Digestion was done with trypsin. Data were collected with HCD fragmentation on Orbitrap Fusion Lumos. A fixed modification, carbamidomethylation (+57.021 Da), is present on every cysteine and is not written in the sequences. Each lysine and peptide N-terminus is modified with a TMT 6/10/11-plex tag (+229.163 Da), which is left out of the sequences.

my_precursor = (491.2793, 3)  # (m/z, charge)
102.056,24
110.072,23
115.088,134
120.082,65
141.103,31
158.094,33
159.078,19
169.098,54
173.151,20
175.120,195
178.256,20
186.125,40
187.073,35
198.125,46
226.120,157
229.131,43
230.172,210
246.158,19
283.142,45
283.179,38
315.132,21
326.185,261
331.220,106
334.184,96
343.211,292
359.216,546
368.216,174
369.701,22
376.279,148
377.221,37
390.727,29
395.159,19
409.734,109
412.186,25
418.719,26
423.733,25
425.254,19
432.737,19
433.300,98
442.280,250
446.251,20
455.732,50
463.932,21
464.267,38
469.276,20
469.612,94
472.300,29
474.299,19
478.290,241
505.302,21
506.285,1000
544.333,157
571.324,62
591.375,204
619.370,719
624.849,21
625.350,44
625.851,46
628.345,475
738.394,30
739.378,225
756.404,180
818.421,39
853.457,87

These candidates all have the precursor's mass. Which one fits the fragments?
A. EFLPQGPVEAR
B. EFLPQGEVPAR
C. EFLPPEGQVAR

EFLPQGEVPAR, listed as B.

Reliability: near certain, 99%
Identified fragments:
175.120: y1
246.158: y2
343.211: y3
442.280: y4
571.324: y5
628.345: y6
756.404: y7
853.457: y8
359.216: b1
506.285: b2
619.370: b3
158.094: y1-NH3
229.131: y2-NH3
326.185: y3-NH3
425.254: y4-NH3
738.394: y7-H2O
739.378: y7-NH3
369.701: y7-H2O++
418.719: y8-NH3++
331.220: a1
478.290: a2
591.375: a3
141.103: internal PA-CO
159.078: internal GE-CO
169.098: internal PA
187.073: internal GE
198.125: internal PQ-CO
226.120: internal PQ
283.142: internal PQG
315.132: internal QGE
412.186: internal PQGE
102.056: immonium E
120.082: immonium F
230.172: whole tag